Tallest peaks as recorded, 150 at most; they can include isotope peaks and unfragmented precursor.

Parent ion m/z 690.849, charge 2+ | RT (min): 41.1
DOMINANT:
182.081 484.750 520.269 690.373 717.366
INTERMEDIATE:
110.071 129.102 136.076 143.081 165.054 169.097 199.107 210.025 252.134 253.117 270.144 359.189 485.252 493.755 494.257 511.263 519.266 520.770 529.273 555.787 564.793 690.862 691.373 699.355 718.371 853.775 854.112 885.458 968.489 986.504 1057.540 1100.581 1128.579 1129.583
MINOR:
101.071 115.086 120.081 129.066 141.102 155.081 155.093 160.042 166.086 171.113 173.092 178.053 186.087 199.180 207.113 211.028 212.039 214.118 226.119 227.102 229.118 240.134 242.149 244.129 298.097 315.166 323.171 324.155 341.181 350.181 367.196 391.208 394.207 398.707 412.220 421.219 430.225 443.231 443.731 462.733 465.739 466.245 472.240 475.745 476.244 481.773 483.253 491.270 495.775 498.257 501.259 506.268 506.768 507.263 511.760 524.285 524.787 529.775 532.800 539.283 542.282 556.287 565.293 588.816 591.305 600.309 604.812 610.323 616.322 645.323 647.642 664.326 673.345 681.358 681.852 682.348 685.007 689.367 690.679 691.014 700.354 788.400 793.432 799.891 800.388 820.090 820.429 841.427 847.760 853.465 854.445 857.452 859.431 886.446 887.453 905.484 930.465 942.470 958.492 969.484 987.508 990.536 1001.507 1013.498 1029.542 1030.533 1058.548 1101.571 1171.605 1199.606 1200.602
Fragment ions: immonium Q at 101.071, internal AA-CO at 115.086, immonium Y at 136.076, internal PA-CO at 141.102, internal AA at 143.081, internal AT-H2O at 155.081, internal PA at 169.097, internal PT-CO at 171.113, internal AT at 173.092, y1 at 182.081, internal PT at 199.107, internal AAA at 214.118, internal QP at 226.119, internal ATA at 244.129, internal TPA-H2O at 252.134, y2 at 253.117, internal TPA at 270.144, internal ATAA at 315.166, y3 at 324.155, internal PATA at 341.181, b6-H2O++ at 350.181, b6++ at 359.189, internal PTPA at 367.196, b3 at 391.208, b7-H2O++ at 398.707, internal PATAA at 412.220, b8++ at 443.231, b8++ iso1 at 443.731, internal PATAAA at 483.253, b9-H2O++ at 484.750, b9-H2O++ iso1 at 485.252, a4 at 491.270, b9++ at 493.755, b9++ iso1 at 494.257, b4-H2O at 501.259, b4 at 519.266, b10-H2O++ at 520.269, b10-H2O++ iso1 at 520.770, b10++ at 529.273, b10++ iso1 at 529.775, internal PTPATA at 539.283, b11-H2O++ at 555.787, b11-H2O++ iso1 at 556.287, b11++ at 564.793, b11++ iso1 at 565.293, b12-H2O++ at 591.305, b12++ at 600.309, b5 at 616.322, y7 at 664.326, a6 at 689.367, b6-H2O at 699.355, b6-H2O iso1 at 700.354, b6 at 717.366, b6 iso1 at 718.371, b8 at 885.458, b9-H2O at 968.489, b9-H2O iso1 at 969.484, b9 at 986.504, b9 iso1 at 987.508, a10 at 1029.542, b10 at 1057.540, b10 iso1 at 1058.548, a11 at 1100.581, b11 at 1128.579, b11 iso1 at 1129.583, b12 at 1199.606, b12 iso1 at 1200.602
Top hit: RYAQPTPATAAAY (0.99)
Monoisotopic mass: 1379.6834 Da; Share of listed intensity explained: 64%; Source protein: RNA binding protein fox-1 homolog 1 (RBFOX1, Q9NWB1); Location: 317-329; Species: Homo sapiens; Neutral mass: 1379.683 Da; Residues whose order the peaks leave open: R1-A3, P7-A8

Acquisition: The sample analysed here came from Homo sapiens. Conditions of this sample: material: prefrontal cortex, sarkosyl-insoluble filament extract; clinical group: FTLD-TDP type C; extract: sarkosyl-insoluble, chymotrypsin digest; fraction: 3. Proteolytic enzyme: chymotrypsin. These are HCD spectra acquired on Q Exactive Plus.